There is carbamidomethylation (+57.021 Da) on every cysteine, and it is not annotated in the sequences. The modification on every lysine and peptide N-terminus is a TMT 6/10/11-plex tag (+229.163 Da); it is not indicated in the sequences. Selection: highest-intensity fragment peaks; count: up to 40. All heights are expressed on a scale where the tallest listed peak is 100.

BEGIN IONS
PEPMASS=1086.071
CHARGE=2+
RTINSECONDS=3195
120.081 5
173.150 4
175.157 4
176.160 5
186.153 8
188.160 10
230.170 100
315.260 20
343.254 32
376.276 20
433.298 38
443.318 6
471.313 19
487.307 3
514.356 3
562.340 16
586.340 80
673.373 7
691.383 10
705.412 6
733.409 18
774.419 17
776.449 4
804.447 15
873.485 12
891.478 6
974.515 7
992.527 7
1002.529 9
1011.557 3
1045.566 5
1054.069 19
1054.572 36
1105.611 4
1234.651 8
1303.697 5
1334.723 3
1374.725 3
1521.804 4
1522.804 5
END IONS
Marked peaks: 376.276 y1, 433.298 y2, 562.340 y3, 691.383 y4, 343.254 b1, 471.313 b2, 586.340 b3, 733.409 b4, 804.447 b5, 891.478 b6, 992.527 b7, 1105.611 b8, 1234.651 b9, 673.373 y4-H2O, 774.419 y5-CH4SO, 873.485 y6-CH4SO, 1002.529 y7-CH4SO, 1303.697 y10-CH4SO, 1374.725 y11-CH4SO, 1521.804 y12-CH4SO, 974.515 b7-H2O, 315.260 a1, 443.318 a2, 705.412 a4, 776.449 a5, 1054.069 parent-CH4SO 2+, 120.081 imm F, 230.170 whole tag, 1054.572 parent-CH4SO 2+ iso1, 1522.804 y12-CH4SO iso1
Best match: LQDFASTIEVM(ox)EEGK (99%)
Calculated mass: 2170.1233 Da
Protein match: Myosin-11 (Myh11, O08638)
Protein positions: 1380-1394
Organism: Mus musculus
Observed mass: 2170.127 Da
Order taken from the database: V10-M11

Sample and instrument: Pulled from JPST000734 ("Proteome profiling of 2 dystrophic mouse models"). Species sampled: Mus musculus. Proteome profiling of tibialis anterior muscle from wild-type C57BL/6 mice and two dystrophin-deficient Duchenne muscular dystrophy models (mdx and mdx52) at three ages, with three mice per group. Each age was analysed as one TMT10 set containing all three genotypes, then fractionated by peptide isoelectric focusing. Experimental condition: strain: C57BL/6 background; material: tibialis anterior muscle; health: mixed: healthy and Duchenne muscular dystrophy models; time: 80 weeks of age; multiplexed genotypes: wild type, mdx, mdx52 (3 mice each); fraction: IEF fraction 19. Digestion of the proteins employed trypsin. The fragmentation method was HCD, and the measurements were made on Q Exactive.